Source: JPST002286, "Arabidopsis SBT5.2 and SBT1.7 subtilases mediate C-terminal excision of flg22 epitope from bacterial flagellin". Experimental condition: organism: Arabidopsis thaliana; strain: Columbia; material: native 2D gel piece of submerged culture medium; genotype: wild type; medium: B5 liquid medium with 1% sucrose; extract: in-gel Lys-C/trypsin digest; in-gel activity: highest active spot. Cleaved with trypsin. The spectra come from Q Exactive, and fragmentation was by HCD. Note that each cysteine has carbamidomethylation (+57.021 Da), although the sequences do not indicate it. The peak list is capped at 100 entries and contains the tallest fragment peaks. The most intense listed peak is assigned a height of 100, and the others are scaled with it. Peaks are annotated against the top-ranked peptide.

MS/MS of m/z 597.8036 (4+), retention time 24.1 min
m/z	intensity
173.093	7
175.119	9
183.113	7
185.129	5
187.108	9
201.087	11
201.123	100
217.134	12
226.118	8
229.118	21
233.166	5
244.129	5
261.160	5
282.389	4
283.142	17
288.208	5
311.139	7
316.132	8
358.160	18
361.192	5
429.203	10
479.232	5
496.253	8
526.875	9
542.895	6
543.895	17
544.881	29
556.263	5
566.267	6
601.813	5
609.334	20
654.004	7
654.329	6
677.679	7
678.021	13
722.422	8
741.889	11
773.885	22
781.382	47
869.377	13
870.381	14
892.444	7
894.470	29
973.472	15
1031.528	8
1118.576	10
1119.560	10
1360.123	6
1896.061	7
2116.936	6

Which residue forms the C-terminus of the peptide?
R, arginine.

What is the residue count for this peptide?
Length: 22 residues.

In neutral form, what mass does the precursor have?
2387.185 Da, which is the difference m/z − 1.00728 multiplied by 4.

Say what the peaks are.
175.119: y1, 496.253: y4, 609.334: y5, 781.382: y7, 894.470: y8, 1031.528: y9, 1118.576: y10, 773.885: y14²⁺, 654.004: y18³⁺, 677.679: y19³⁺, 229.118: b2, 358.160: b3, 429.203: b4, 479.232: y4-NH3, 741.889: y14-CH4SO²⁺, 201.123: a2, 173.093: EA-CO internal, 185.129: AL internal, 201.087: EA internal, 244.129: DK internal, 316.132: PAM[Oxidation] internal

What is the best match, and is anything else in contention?
DIEALGDKPAM[Oxidation]ISHIGDISYAR (secure)

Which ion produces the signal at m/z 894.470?
The m/z 894.470 peak is y8, meaning the last 8 residues (IGDISYAR), charge 1+.

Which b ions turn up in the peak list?
b2, b3 and b4.